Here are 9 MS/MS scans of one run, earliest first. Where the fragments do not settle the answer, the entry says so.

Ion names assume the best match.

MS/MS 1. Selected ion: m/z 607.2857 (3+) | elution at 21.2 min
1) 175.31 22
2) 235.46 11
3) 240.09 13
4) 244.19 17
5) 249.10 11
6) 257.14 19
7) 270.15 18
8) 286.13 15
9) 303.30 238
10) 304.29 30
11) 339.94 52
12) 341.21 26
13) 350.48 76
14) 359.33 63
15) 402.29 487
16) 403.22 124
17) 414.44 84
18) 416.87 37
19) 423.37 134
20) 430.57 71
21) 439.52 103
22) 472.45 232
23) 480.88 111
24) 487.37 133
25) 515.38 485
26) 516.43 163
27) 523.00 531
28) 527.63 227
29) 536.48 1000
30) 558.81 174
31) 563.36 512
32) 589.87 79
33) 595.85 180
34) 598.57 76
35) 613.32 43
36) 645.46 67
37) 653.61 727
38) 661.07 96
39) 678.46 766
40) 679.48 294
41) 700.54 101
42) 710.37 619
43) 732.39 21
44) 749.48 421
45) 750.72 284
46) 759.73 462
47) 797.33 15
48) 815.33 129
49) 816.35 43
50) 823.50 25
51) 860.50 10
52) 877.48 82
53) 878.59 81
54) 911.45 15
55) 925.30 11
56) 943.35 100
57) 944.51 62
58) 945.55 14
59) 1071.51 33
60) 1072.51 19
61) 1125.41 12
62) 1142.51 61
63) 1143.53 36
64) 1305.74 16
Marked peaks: b7^2+ at 536.48, y5 at 678.46, b9^2+ at 653.61, b8-H3PO4^2+ at 523.00, y3 at 402.29, y4 at 515.38, b11^2+ at 759.73, y6 at 749.48, y5 M+1 at 679.48, y2 or a1 at 303.30, b6^2+ at 472.45, y4 M+1 at 516.43, b6-H3PO4^2+ at 423.37, b7-H3PO4^2+ at 487.37, b5 at 815.33, y3 M+1 at 403.22, y7^2+ at 439.52, b6 at 943.35, b10-H3PO4^2+ at 661.07, y7 at 877.48, b5-H3PO4^2+ at 359.33, b6 M+1 at 944.51, b8 at 1142.51, y5^2+ at 339.94, b5 M+1 at 816.35, b3 at 613.32, b8 M+1 at 1143.53, b7 at 1071.51, b12^2+ at 823.50, y1 at 175.31, y6-NH3 at 732.39, b7 M+1 at 1072.51
Best candidate: [+229.1629]-TS[+79.9663]DSDQQAYLVQR (0.55) or [+229.1629]-T[+79.9663]SDSDQQAYLVQR (0.35) or [+229.1629]-TSDS[+79.9663]DQQAYLVQR (0.05)
Too few site-determining ions to place the modification firmly.

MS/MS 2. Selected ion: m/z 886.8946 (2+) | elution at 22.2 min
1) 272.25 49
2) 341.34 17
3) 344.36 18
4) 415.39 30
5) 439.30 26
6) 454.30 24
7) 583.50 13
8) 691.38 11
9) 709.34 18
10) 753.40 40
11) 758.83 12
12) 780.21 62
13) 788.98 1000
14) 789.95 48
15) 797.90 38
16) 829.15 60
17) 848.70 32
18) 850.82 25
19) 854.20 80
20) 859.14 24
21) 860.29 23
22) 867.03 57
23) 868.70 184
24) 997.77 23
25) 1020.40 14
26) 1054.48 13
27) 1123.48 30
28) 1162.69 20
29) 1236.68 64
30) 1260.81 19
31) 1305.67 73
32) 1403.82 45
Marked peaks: b7 at 868.70, b11-H3PO4 at 1236.68, y2 at 272.25, b12-H3PO4 at 1403.82, b2 at 415.39, y3 at 439.30, y4-H3PO4 at 454.30, b8 at 997.77, y12-H3PO4 at 1260.81, b1 at 344.36, y3-H3PO4 at 341.34, b4 at 583.50
Best candidate: [+229.1629]-NAPAAVDEGS[+79.9663]IS[+79.9663]PR (0.99)

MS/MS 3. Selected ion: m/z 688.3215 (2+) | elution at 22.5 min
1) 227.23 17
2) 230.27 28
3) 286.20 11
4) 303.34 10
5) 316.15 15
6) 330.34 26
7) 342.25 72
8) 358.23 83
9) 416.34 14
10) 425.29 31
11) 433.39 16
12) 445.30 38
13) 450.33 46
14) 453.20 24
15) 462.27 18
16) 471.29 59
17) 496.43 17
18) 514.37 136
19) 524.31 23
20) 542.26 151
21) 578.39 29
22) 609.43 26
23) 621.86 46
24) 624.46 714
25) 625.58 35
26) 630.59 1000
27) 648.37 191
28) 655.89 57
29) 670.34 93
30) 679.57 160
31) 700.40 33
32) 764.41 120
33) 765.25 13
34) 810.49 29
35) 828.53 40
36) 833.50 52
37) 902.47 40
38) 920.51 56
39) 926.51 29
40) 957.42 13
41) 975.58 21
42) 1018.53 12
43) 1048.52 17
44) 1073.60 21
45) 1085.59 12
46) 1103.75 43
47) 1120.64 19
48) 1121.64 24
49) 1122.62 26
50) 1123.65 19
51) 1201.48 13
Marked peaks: precursor-H2O^2+ at 679.57, b3-H3PO4 at 514.37, y5 at 764.41, b1 at 358.23, y7-H3PO4 at 920.51, y6-H3PO4 at 833.50, y3 at 450.33, b7-H3PO4 at 1103.75, b5-H3PO4 at 828.53, b2 at 445.30, b4-H3PO4 at 700.40, y4 at 578.39, b5 at 926.51, a1 at 330.34, b6-H3PO4 at 975.58, b6 at 1073.60, y5 M+1 at 765.25
Best candidate: [+229.1629]-QSS[+79.9663]WQFQR (0.95)

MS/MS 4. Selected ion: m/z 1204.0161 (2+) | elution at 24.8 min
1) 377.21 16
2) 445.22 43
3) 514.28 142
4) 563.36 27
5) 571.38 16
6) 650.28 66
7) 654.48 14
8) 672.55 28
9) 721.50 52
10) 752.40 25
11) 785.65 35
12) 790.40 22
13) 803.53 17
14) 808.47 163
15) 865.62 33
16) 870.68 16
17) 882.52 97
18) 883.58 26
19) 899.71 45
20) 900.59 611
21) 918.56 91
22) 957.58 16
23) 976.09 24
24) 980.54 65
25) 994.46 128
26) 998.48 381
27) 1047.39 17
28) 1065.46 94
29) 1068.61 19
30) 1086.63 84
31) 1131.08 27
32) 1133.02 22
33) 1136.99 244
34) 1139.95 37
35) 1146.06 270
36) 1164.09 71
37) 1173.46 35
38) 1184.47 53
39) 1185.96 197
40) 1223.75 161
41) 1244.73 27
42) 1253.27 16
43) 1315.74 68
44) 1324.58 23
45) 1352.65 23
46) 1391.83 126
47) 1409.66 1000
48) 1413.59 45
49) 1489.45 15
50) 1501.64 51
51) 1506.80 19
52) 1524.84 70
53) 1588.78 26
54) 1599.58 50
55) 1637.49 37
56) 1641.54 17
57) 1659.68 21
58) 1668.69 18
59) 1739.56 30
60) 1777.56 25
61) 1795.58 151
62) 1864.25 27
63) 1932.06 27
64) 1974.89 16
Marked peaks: y14 at 1409.66, b7-H3PO4 at 900.59, b7 at 998.48, y8 at 808.47, y12 at 1223.75, y18 at 1795.58, b3-H3PO4 at 514.28, y9 at 994.46, y10 at 1065.46, b9-H3PO4 at 1086.63, y15 at 1524.84, b12-H3PO4 at 1315.74, y6 at 650.28, b7-H2O at 980.54, b9 at 1184.47, y7 at 721.50, b13-H3PO4 at 1501.64, b13 at 1599.58, b12 at 1413.59, b2 at 445.22, b10-H3PO4 at 1173.46, b6-H3PO4 at 785.65, b6-H2O at 865.62, b5-H3PO4 at 672.55, y5 at 563.36, b11-H3PO4 at 1244.73, b14-H3PO4 at 1588.78, b5-H2O at 752.40, b11-H2O at 1324.58, y13 at 1352.65, y8-H2O at 790.40, b15-H3PO4 at 1659.68, b14-H2O at 1668.69, y10-H2O at 1047.39, b8-H3PO4 at 957.58, b4-H3PO4 at 571.38, y3 at 377.21
Best candidate: [+229.1629]-SQS[+79.9663]GTLDGESAAWSASGEDSR (0.90) or [+229.1629]-S[+79.9663]QSGTLDGESAAWSASGEDSR (0.05)
Too few site-determining ions to place the modification firmly.

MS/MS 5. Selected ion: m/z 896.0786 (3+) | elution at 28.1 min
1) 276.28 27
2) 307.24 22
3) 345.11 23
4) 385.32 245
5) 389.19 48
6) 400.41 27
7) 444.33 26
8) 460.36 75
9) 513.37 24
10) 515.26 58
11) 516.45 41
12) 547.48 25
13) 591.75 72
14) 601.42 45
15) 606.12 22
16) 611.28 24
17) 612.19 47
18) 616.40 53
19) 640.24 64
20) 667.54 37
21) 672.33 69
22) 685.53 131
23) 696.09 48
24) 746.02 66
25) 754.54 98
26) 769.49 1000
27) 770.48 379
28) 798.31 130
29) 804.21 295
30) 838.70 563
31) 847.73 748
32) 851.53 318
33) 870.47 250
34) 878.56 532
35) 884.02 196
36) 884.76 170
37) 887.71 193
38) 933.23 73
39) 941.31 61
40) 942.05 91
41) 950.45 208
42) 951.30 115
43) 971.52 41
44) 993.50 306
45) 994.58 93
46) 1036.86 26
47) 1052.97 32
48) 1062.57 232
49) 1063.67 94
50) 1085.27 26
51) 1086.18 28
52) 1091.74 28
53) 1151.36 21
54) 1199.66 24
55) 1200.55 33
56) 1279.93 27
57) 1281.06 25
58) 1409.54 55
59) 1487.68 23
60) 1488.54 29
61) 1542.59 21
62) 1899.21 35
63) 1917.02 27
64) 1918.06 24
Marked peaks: y7 at 769.49, y15^2+ at 847.73, y15-H2O^2+ at 838.70, y7 M+1 at 770.48, b7 at 993.50, y8 at 870.47, y7^2+ at 385.32, b8-H3PO4 at 1062.57, b15-H2O^2+ at 950.45, b5-H3PO4 at 685.53, y15-H3PO4^2+ at 798.31, b8-H3PO4 M+1 at 1063.67, b7 M+1 at 994.58, y4 at 460.36, y6 at 672.33, b3 at 515.26, b4 at 616.40, y3 at 389.19, y9 at 971.52, y2 at 276.28, b16-H3PO4 at 1917.02, b2 at 444.33, y11 at 1199.66, b16-H3PO4 M+1 at 1918.06, b1 at 345.11, b11 at 1487.68
Best candidate: [+229.1629]-DVATS[+79.9663]PIS[+79.9663]PTENNTTPPDALTR (0.75) or [+229.1629]-DVATS[+79.9663]PISPT[+79.9663]ENNTTPPDALTR (0.15)
Too few site-determining ions to place the modification firmly.

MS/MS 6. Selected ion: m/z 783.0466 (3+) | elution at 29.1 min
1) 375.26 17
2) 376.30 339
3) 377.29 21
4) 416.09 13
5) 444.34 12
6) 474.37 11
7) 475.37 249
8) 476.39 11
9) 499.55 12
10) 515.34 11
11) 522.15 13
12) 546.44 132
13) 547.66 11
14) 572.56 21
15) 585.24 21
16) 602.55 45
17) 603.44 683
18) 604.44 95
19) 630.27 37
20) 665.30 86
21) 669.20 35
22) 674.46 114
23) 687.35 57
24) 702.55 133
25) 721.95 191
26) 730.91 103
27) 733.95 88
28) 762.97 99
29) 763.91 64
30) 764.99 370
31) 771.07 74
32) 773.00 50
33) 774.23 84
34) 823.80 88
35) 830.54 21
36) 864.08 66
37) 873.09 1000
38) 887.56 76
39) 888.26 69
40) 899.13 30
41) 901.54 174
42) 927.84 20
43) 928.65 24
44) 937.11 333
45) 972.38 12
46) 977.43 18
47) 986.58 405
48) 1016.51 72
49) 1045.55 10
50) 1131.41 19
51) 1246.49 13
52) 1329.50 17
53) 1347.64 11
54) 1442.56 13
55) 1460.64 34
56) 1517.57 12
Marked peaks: b14^2+ at 873.09, y4 at 603.44, b17^2+ at 986.58, y1 at 376.30, b16^2+ at 937.11, y2 at 475.37, b11-H2O^2+ at 721.95, b15^2+ at 901.54, y5 at 702.55, y3 at 546.44, b10^2+ at 674.46, b11^2+ at 730.91, y4 M+1 at 604.44, b13^2+ or b14-H3PO4^2+ at 823.80, b10-H2O^2+ at 665.30, b13-H3PO4^2+ at 774.23, y7 at 887.56, b7 at 1016.51, b16-H3PO4^2+ at 888.26, b14-H2O^2+ at 864.08, b11 at 1460.64, y1 M+1 at 377.29, y6 at 830.54, b8 at 1131.41, b9 at 1246.49, y2 M+1 at 476.39
Best candidate: [+229.1629]-SDSS[+79.9663]AC[+57.0215]VDDTLGQVGAVK[+229.1629] (0.50) or [+229.1629]-SDS[+79.9663]SAC[+57.0215]VDDTLGQVGAVK[+229.1629] (0.35) or [+229.1629]-S[+79.9663]DSSAC[+57.0215]VDDTLGQVGAVK[+229.1629] (0.10)
Too few site-determining ions to place the modification firmly.

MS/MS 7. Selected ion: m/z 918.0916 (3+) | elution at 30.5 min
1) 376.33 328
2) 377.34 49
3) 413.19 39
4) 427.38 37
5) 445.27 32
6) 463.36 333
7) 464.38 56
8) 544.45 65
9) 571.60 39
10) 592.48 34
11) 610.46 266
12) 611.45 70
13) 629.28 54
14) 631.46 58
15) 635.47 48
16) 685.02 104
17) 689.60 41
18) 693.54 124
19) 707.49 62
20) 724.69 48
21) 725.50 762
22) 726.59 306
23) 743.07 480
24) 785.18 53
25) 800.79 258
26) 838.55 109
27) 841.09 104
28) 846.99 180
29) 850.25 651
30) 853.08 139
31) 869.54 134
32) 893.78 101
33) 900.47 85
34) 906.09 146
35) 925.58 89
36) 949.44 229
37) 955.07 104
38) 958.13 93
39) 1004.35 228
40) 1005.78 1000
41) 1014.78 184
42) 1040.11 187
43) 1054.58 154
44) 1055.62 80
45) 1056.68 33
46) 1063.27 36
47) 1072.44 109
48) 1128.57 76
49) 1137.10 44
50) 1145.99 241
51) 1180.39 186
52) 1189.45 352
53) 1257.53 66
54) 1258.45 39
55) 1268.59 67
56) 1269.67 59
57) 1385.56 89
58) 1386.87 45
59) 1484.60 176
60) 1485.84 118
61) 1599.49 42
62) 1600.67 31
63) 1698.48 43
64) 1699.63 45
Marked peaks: b16-H2O^2+ at 1005.78, y4 at 725.50, b13^2+ at 850.25, b11^2+ at 743.07, b19^2+ at 1189.45, y2 at 463.36, y1 at 376.33, y4 M+1 at 726.59, y3 at 610.46, b12^2+ or b13-H3PO4^2+ at 800.79, b16^2+ at 1014.78, b11 at 1484.60, y7 at 1054.58, b10^2+ at 693.54, y5 at 838.55, b17^2+ at 1072.44, b13-H2O^2+ at 841.09, b15^2+ at 958.13, y6 at 925.58, b10 at 1385.56, y7 M+1 at 1055.62, b8 at 1128.57, y3 M+1 at 611.45, y9 at 1268.59, b9 at 1257.53, b3 at 544.45, y4-H2O at 707.49, y9 M+1 at 1269.67, b4 at 631.46, y2 M+1 at 464.38, b9^2+ at 629.28, y1 M+1 at 377.34, b9 M+1 at 1258.45, y3-H2O at 592.48, y2-H2O at 445.27
Best candidate: [+229.1629]-GQESSS[+79.9663]DQEQVDVESIDFSK[+229.1629] (0.45) or [+229.1629]-GQESS[+79.9663]SDQEQVDVESIDFSK[+229.1629] (0.45) or [+229.1629]-GQES[+79.9663]SSDQEQVDVESIDFSK[+229.1629] (0.10)
Too few site-determining ions to place the modification firmly.

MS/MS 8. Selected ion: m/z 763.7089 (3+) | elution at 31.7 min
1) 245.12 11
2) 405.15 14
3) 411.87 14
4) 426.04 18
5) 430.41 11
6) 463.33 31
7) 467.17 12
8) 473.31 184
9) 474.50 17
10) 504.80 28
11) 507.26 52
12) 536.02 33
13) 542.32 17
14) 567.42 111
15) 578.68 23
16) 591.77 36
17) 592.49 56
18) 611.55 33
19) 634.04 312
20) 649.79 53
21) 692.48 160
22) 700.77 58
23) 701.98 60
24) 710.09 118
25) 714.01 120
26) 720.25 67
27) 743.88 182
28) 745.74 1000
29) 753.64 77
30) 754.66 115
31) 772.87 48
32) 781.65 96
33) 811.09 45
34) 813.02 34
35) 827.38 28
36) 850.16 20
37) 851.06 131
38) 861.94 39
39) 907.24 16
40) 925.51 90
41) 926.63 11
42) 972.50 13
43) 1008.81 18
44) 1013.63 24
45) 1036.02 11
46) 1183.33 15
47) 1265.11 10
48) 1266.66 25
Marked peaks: b9-H3PO4^2+ at 634.04, y2 at 473.31, b3 at 567.42, b11^2+ at 781.65, y6 at 925.51, y10^2+ at 720.25, b8^2+ at 592.49, b6^2+ at 507.26, b11-H2O^2+ at 772.87, y12^2+ at 861.94, y12-H3PO4^2+ at 813.02, b7^2+ at 536.02, y6^2+ at 463.33, y6-H3PO4 at 827.38, y7-H3PO4^2+ at 504.80, b9-H3PO4 at 1266.66, b6 at 1013.63, y2 M+1 at 474.50, y3-H3PO4 at 542.32, y6 M+1 at 926.63
Best candidate: [+229.1629]-SLHPWYGIT[+79.9663]PTSS[+79.9663]PK[+229.1629] (0.85) or [+229.1629]-SLHPWYGIT[+79.9663]PTS[+79.9663]SPK[+229.1629] (0.10)
Too few site-determining ions to place the modification firmly.

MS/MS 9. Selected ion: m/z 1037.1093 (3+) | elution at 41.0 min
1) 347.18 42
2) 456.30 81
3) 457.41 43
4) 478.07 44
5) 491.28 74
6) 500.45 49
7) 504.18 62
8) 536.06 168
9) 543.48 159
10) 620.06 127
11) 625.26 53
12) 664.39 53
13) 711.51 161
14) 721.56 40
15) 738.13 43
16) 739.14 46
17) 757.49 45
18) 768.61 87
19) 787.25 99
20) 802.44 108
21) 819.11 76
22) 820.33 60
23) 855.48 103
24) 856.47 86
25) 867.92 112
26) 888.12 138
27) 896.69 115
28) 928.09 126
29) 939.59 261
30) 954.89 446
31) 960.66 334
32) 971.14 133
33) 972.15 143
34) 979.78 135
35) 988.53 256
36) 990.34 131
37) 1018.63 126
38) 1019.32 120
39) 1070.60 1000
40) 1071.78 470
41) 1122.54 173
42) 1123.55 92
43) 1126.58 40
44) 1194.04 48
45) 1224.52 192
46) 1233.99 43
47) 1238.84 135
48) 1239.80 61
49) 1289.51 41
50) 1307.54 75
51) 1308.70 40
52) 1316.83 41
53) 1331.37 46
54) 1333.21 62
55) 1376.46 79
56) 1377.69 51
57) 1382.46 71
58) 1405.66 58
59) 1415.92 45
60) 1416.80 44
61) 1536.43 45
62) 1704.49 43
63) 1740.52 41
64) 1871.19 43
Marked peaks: b10 at 1070.60, b10 M+1 at 1071.78, y10 at 1122.54, b10^2+ at 536.06, b5 at 711.51, b3 at 543.48, b12 at 1238.84, b12^2+ at 620.06, b7 at 855.48, b15^2+ at 787.25, y10 M+1 at 1123.55, b6 at 768.61, b2 at 456.30, y12 at 1376.46, b25^2+ at 1382.46, b25-H3PO4^2+ at 1333.21, b12 M+1 at 1239.80, b13 at 1405.66, y5 at 625.26, b23-H3PO4^2+ at 1194.04, y13 at 1536.43, y4 at 478.07, b23-H2O^2+ at 1233.99, y15 at 1704.49, y3 at 347.18, y11 at 1289.51, b24^2+ at 1316.83
Best candidate: [+229.1629]-LLSPAGSSGAPAS[+79.9663]PAC[+57.0215]SS[+79.9663]PPSSEFMDVN (0.75) or [+229.1629]-LLSPAGSSGAPAS[+79.9663]PAC[+57.0215]S[+79.9663]SPPSSEFMDVN (0.05) or [+229.1629]-LLSPAGSSGAPAS[+79.9663]PAC[+57.0215]SSPPS[+79.9663]SEFMDVN (0.05) or [+229.1629]-LLSPAGSSGAPAS[+79.9663]PAC[+57.0215]SSPPSS[+79.9663]EFMDVN (0.05)
Too few site-determining ions to place the modification firmly.

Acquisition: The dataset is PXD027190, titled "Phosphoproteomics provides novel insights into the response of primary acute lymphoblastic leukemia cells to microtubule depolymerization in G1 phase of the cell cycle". Organism(s): Homo sapiens. The study asks which protein expression and phosphorylation changes follow microtubule depolymerization by vincristine in G1-phase primary acute lymphoblastic leukemia cells. Elutriated G1 cells were treated with vehicle or vincristine for 12 h, with or without palbociclib pretreatment to block death induction, in biological triplicate and measured by TMT-multiplexed phosphoproteomics and total proteomics. RIPA lysis, FASP trypsin/LysC digestion, TMT10-plex labelling, TiO2 and Fe-NTA phosphopeptide enrichment, basic pH RP fractionation into 18 super-fractions, nanoLC C18, Orbitrap Fusion Lumos SPS-MS3. Proteins were digested with trypsin. Recorded on Orbitrap Fusion Lumos. Fragments were measured at unit resolution, so match them within 0.5 m/z.